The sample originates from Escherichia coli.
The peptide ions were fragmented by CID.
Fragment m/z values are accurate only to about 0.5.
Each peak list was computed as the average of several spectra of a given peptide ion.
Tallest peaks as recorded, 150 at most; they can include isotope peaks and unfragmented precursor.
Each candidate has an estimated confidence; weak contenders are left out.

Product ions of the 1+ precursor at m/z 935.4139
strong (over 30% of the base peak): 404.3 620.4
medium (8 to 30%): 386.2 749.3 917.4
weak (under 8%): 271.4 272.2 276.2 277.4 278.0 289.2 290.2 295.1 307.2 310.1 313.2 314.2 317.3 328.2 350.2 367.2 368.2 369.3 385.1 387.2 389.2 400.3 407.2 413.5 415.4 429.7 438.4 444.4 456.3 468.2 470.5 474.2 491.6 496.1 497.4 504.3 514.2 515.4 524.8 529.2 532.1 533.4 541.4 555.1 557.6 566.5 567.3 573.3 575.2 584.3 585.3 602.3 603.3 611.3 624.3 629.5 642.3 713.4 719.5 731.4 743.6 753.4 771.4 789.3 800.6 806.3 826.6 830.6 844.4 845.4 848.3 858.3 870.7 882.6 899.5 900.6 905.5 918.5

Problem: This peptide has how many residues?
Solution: 8 residues.

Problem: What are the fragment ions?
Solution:
- y3, 404.3
- y5, 620.4
- precursor-H2O, 917.4
- y6, 749.3
- y3-H2O, 386.2
- b5-H2O, 514.2
- b7-H2O, 771.4
- y3-H2O isotope, 387.2

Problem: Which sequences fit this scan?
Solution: SVESEPC[+57.0215]K
Confidence in the match: 0.99

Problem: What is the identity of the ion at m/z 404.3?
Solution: The peak at m/z 404.3 belongs to y3, i.e. the last 3 residues (PCK), charge 1+.

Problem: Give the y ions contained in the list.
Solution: y3, y5 and y6.

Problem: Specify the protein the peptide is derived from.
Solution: UPF0381 protein YfcZ (yfcZ, P0AD33), residues 53 to 60.